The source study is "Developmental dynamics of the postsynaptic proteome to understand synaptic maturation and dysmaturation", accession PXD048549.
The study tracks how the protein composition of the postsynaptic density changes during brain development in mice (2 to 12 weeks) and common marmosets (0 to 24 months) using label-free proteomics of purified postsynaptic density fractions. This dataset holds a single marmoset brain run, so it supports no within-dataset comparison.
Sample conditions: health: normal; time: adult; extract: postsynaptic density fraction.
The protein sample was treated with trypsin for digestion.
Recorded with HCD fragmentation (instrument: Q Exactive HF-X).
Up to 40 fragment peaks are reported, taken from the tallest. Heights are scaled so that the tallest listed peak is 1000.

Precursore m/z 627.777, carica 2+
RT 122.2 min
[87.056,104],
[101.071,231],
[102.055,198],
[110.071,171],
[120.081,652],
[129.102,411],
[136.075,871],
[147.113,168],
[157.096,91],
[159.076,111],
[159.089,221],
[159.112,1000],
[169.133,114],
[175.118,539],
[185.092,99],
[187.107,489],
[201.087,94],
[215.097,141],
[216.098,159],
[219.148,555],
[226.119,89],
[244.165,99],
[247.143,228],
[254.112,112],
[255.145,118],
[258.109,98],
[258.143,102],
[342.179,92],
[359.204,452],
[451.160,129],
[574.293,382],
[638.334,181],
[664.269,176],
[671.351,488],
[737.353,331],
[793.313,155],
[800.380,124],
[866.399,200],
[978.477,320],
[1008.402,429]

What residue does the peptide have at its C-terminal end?
Arginine, R.

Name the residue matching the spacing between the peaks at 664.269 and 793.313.
That is a gap of 129.044, so it matches glutamate (E) (residue mass 129.043).

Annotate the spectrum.
y1 (175.118) | y3 (451.160) | y5 (664.269) | y6 (793.313) | y8 (1008.402) | b2 (247.143) | a2 (219.148) | N immonium (87.056) | Q immonium (101.071) | E immonium (102.055) | F immonium (120.081)

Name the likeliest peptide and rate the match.
VFSQENVC(cm)DR
Reliability: 99%
Alternatives: none